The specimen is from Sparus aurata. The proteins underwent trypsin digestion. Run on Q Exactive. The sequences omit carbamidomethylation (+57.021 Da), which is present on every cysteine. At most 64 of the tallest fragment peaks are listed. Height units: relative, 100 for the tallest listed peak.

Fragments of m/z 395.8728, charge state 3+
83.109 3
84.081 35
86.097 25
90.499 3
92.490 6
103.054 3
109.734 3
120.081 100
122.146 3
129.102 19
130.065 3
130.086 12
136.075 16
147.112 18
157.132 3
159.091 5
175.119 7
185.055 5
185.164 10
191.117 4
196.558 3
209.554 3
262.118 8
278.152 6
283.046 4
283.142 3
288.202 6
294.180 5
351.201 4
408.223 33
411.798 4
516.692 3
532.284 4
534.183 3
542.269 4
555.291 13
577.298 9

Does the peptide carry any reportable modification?
No modifications to list.

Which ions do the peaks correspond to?
* 147.11 = y1 +K
* 294.18 = y2 +F
* 351.20 = y3 +G
* 408.22 = y4 +G
* 555.29 = y5 +F
* 278.15 = y5++
* 129.10 = y1-H2O
* 130.09 = y1-NH3
* 542.27 = b5-H2O
* 262.12 = FGG internal
* 84.08 = immonium K-NH3
* 120.08 = immonium F
* 159.09 = immonium W

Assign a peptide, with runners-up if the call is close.
KWTGSAFGGFK
Estimated confidence: 0.99
Other possibilities: none

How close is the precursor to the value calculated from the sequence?
Using the theoretical m/z of 395.8732, one obtains an error of -1.1 ppm.